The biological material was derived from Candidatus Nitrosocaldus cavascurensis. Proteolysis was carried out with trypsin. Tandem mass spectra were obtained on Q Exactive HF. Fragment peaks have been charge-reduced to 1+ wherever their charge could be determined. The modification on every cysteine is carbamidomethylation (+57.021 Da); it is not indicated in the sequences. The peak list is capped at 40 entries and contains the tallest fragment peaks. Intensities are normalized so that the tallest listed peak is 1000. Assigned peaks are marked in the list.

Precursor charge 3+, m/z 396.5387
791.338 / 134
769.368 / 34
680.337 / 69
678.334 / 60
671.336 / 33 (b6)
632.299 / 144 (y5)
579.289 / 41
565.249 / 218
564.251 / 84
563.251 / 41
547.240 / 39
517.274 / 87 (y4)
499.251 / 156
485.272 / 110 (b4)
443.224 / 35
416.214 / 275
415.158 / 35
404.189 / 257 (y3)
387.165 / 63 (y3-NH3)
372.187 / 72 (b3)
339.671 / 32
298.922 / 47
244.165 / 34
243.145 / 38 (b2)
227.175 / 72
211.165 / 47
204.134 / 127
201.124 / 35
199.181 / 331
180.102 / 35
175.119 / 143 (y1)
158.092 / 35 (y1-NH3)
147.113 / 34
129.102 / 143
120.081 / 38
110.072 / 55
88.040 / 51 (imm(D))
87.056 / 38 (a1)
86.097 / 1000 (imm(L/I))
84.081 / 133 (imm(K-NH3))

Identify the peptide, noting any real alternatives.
{"NKEIADLNDR": 0.99}

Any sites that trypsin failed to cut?
Total missed: 1 (after K2).

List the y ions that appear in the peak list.
y1, y3, y4 and y5.